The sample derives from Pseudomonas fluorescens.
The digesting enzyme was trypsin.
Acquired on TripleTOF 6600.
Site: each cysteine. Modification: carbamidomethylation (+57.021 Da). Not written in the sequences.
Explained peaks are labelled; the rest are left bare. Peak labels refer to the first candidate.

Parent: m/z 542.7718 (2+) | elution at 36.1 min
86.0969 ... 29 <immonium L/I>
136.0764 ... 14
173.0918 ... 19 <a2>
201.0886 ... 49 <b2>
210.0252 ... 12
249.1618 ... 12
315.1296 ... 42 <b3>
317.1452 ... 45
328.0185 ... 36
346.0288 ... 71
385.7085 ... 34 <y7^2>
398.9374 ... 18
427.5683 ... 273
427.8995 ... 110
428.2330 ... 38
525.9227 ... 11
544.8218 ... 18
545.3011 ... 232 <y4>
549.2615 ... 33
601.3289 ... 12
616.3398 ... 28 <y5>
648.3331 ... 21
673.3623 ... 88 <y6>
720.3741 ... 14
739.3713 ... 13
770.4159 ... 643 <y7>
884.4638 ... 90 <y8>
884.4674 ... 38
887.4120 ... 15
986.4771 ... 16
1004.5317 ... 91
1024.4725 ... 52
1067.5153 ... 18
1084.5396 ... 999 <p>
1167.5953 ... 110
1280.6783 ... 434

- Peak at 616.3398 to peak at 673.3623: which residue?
  The gap equals 57.0225 and corresponds to glycine (G), which has a residue mass of 57.0215.

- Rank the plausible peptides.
  AENPGAELQR
Estimated confidence: 99%
Close rivals: n/a

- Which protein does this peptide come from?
  Indole-3-glycerol phosphate synthase (trpC, C3K307), residues 253 to 262.

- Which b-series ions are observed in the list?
  b2 and b3.

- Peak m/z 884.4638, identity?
  For m/z 884.4638, the assignment is y8: the last 8 residues (NPGAELQR), charge 1+.